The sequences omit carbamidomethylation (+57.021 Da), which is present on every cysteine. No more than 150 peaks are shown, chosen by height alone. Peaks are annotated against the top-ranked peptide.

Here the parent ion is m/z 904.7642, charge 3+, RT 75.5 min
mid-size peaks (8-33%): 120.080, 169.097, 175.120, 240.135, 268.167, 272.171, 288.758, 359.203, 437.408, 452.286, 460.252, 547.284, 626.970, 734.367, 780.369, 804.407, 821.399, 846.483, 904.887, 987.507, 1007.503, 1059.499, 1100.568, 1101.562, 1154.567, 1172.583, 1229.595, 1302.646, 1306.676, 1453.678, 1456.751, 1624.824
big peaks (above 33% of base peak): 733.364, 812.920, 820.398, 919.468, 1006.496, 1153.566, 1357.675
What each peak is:
y1 +R: 175.120
y2 +P: 272.171
y3 +S: 359.203
y4 +T: 460.252
y5 +S: 547.284
y6 +W: 733.364
y7 +S: 820.398
y8 +V: 919.468
y9 +S: 1006.496
y10 +F: 1153.566
y13 +GNE: 1453.678
b10: 1059.499
b11 +L: 1172.583
b15^2: 780.369
b3-H2O: 240.135
immonium F: 120.080
y6+i: 734.367
y7+i: 821.399
y9+i: 1007.503
y10+i: 1154.567
Peptide: GTVTEDEKQALSGNEFSVSWSTSPR
Probability: 0.99
Competing matches: none in contention
PTMs: none; Molecular formula: C115H178N32O44; Calculated mass: 2711.2675 Da; Share of listed intensity explained: 61%; Bond coverage: 13 of 24; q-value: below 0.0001; Species: Toxoplasma gondii; Measured neutral mass: 2711.271 Da

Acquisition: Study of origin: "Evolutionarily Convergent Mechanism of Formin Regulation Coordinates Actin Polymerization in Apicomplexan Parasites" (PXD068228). The specimen is from Toxoplasma gondii ME49. Experimental condition: strain: ME49; extract: in-gel tryptic digest. Proteolysis: trypsin. The spectra were recorded on Orbitrap Eclipse.